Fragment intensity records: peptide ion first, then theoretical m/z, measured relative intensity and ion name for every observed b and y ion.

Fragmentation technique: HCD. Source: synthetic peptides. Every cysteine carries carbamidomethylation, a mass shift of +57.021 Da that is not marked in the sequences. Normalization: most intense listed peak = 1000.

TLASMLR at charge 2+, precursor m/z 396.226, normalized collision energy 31
```text
> 175.119 / 68 <y1>
> 215.139 / 230 <b2>
> 286.176 / 21 <b3>
> 288.203 / 16 <y2>
> 289.160 / 5 <y5^2>
> 345.702 / 4 <y6^2>
> 373.208 / 4 <b4>
> 419.243 / 36 <y3>
> 506.276 / 197 <y4>
> 577.313 / 1000 <y5>
> 690.397 / 39 <y6>
```

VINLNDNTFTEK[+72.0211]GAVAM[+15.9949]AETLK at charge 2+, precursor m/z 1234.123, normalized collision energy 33
```text
> 147.113 / 119 <y1>
> 213.160 / 383 <b2>
> 260.197 / 99 <y2>
> 327.203 / 1000 <b3>
> 361.245 / 237 <y3>
> 440.287 / 96 <b4>
> 490.287 / 166 <y4>
> 561.324 / 294 <y5>
> 708.360 / 261 <y6>
> 779.397 / 540 <y7>
> 783.400 / 67 <b7>
> 878.465 / 201 <y8>
> 884.447 / 185 <b8>
> 949.502 / 167 <y9>
> 1006.524 / 543 <y10>
> 1184.589 / 75 <y21^2>
> 1206.640 / 306 <y11>
> 1335.682 / 126 <y12>
> 1436.730 / 318 <y13>
> 1583.799 / 165 <y14>
```

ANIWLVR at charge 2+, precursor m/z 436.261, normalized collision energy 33
```text
> 175.119 / 436 <y1>
> 186.087 / 608 <b2>
> 274.187 / 150 <y2>
> 299.171 / 49 <b3>
> 387.271 / 656 <y3>
> 485.251 / 17 <b4>
> 573.351 / 1000 <y4>
> 598.335 / 29 <b5>
> 686.435 / 384 <y5>
> 800.478 / 48 <y6>
```

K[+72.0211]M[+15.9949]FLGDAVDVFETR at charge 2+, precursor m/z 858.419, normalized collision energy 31
```text
> 175.119 / 646 <y1>
> 276.167 / 428 <y2>
> 348.159 / 706 <b2>
> 405.209 / 158 <y3>
> 426.202 / 22 <b7^2>
> 495.227 / 726 <b3>
> 552.278 / 256 <y4>
> 608.311 / 132 <b4>
> 651.346 / 268 <y5>
> 758.361 / 13 <y13^2>
> 766.373 / 219 <y6>
> 771.363 / 10 <b13^2>
> 780.360 / 48 <b6>
> 851.397 / 56 <b7>
> 865.441 / 127 <y7>
> 936.479 / 306 <y8>
> 1051.505 / 121 <y9>
> 1108.527 / 1000 <y10>
> 1221.611 / 437 <y11>
> 1368.679 / 513 <y12>
```

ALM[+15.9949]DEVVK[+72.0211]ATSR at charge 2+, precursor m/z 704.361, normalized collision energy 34
```text
> 175.119 / 208 <y1>
> 185.128 / 178 <b2>
> 262.151 / 112 <y2>
> 332.164 / 63 <b3>
> 363.199 / 171 <y3>
> 434.236 / 399 <y4>
> 447.191 / 80 <b4>
> 576.233 / 86 <b5>
> 612.300 / 38 <y10^2>
> 634.352 / 631 <y5>
> 675.302 / 51 <b6>
> 733.420 / 1000 <y6>
> 832.489 / 645 <y7>
> 961.531 / 373 <y8>
> 1076.558 / 788 <y9>
> 1223.594 / 143 <y10>
```

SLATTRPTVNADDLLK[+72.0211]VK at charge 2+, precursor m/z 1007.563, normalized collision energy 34
```text
> 147.113 / 356 <y1>
> 201.123 / 273 <b2>
> 246.181 / 511 <y2>
> 272.160 / 173 <b3>
> 446.297 / 623 <y3>
> 556.807 / 45 <b11^2>
> 559.381 / 181 <y4>
> 630.357 / 271 <b6>
> 671.833 / 254 <b13^2>
> 672.465 / 200 <y5>
> 728.376 / 131 <b14^2>
> 787.492 / 117 <y6>
> 907.505 / 54 <y16^2>
> 927.526 / 153 <b9>
> 1041.569 / 83 <b10>
> 1087.599 / 70 <y9>
> 1112.606 / 60 <b11>
> 1227.633 / 372 <b12>
> 1342.660 / 1000 <b13>
> 1384.768 / 114 <y12>
> 1455.744 / 394 <b14>
> 1568.828 / 848 <b15>
> 1742.965 / 66 <y15>
> 1768.944 / 222 <b16>
> 1868.012 / 50 <b17>
```

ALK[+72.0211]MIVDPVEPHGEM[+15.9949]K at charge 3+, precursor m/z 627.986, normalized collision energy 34
```text
> 147.113 / 354 <y1>
> 185.128 / 176 <b2>
> 294.148 / 116 <y2>
> 357.666 / 145 <y6^2>
> 385.245 / 1000 <b3>
> 480.212 / 203 <y4>
> 516.285 / 163 <b4>
> 520.247 / 756 <y9^2>
> 577.761 / 131 <y10^2>
> 617.271 / 156 <y5>
> 629.369 / 120 <b5>
> 683.837 / 46 <y12^2>
> 714.324 / 871 <y6>
> 843.367 / 322 <y7>
> 843.464 / 57 <b7>
> 942.435 / 124 <y8>
> 1039.488 / 700 <y9>
> 1154.515 / 278 <y10>
> 1253.583 / 171 <y11>
> 1366.667 / 51 <y12>
```

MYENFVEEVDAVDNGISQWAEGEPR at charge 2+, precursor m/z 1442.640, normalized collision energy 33
```text
> 175.119 / 171 <y1>
> 272.172 / 1000 <y2>
> 295.111 / 159 <b2>
> 401.214 / 31 <y3>
> 424.154 / 182 <b3>
> 458.236 / 467 <y4>
> 538.197 / 120 <b4>
> 587.278 / 205 <y5>
> 658.315 / 350 <y6>
> 685.265 / 288 <b5>
> 784.333 / 105 <b6>
> 844.395 / 284 <y7>
> 913.376 / 38 <b7>
> 972.453 / 175 <y8>
> 1042.419 / 40 <b8>
> 1059.485 / 557 <y9>
> 1172.569 / 104 <y10>
> 1229.591 / 208 <y11>
> 1343.634 / 401 <y12>
> 1458.661 / 570 <y13>
> 1557.729 / 222 <y14>
> 1628.766 / 321 <y15>
> 1743.793 / 373 <y16>
> 1842.862 / 114 <y17>
> 1971.904 / 78 <y18>
```

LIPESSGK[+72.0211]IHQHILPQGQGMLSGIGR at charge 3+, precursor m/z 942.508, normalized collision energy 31
```text
> 175.119 / 544 <y1>
> 227.175 / 366 <b2>
> 345.224 / 58 <y3>
> 367.205 / 30 <y7^2>
> 402.246 / 11 <y4>
> 489.278 / 76 <y5>
> 540.303 / 67 <b5>
> 600.811 / 557 <y12^2>
> 602.362 / 69 <y6>
> 657.353 / 86 <y13^2>
> 700.370 / 430 <b12^2>
> 733.403 / 22 <y7>
> 782.425 / 27 <y15^2>
> 790.424 / 206 <y8>
> 846.454 / 40 <y16^2>
> 914.984 / 79 <y17^2>
> 918.483 / 38 <y9>
> 954.521 / 21 <b17^2>
> 971.526 / 114 <y18^2>
> 975.504 / 254 <y10>
> 1071.584 / 25 <y19^2>
> 1100.094 / 79 <y20^2>
> 1187.126 / 353 <y22^2>
> 1200.615 / 1000 <y12>
> 1212.639 / 10 <b22^2>
> 1251.648 / 183 <y23^2>
> 1297.692 / 26 <b24^2>
> 1300.174 / 569 <y24^2>
> 1313.699 / 223 <y13>
> 1399.733 / 232 <b12>
> 1426.783 / 38 <y14>
> 1512.817 / 64 <b13>
> 1828.960 / 96 <y17>
```

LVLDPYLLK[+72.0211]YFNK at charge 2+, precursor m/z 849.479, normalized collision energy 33
```text
> 147.113 / 74 <y1>
> 213.160 / 1000 <b2>
> 261.156 / 180 <y2>
> 326.244 / 67 <b3>
> 408.224 / 170 <y3>
> 441.271 / 143 <b4>
> 499.289 / 14 <y7^2>
> 571.287 / 396 <y4>
> 629.348 / 194 <y9^2>
> 701.387 / 32 <b6>
> 771.404 / 422 <y5>
> 814.471 / 23 <b7>
> 884.488 / 354 <y6>
> 997.572 / 364 <y7>
> 1160.635 / 151 <y8>
> 1257.688 / 847 <y9>
> 1372.715 / 247 <y10>
> 1485.799 / 199 <y11>
```

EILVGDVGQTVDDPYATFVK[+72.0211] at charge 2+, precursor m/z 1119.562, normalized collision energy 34
```text
> 243.134 / 1000 <b2>
> 356.218 / 473 <b3>
> 455.286 / 55 <b4>
> 627.335 / 54 <b6>
> 1127.526 / 108 <y9>
> 1226.594 / 95 <y10>
> 1327.642 / 125 <y11>
> 1455.700 / 27 <y12>
> 1512.722 / 154 <y13>
> 1611.790 / 47 <y14>
> 1783.839 / 45 <y16>
```

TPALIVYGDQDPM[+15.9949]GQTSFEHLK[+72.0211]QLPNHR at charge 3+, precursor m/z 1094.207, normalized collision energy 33
```text
> 175.119 / 475 <y1>
> 199.108 / 370 <b2>
> 270.145 / 943 <b3>
> 312.178 / 119 <y2>
> 383.229 / 1000 <b4>
> 496.313 / 567 <b5>
> 523.274 / 759 <y4>
> 595.381 / 255 <b6>
> 636.358 / 270 <y5>
> 764.416 / 197 <y6>
> 932.477 / 88 <y15^2>
> 964.532 / 390 <y7>
> 1054.521 / 577 <y17^2>
> 1077.616 / 165 <y8>
> 1214.675 / 271 <y9>
> 1474.688 / 122 <b14>
> 1678.866 / 111 <y13>
```

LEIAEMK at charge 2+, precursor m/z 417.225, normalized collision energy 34
```text
> 147.113 / 1000 <y1>
> 243.134 / 905 <b2>
> 278.153 / 812 <y2>
> 296.162 / 101 <y5^2>
> 356.218 / 109 <b3>
> 407.196 / 181 <y3>
> 427.255 / 37 <b4>
> 478.233 / 377 <y4>
> 591.317 / 582 <y5>
> 720.360 / 260 <y6>
```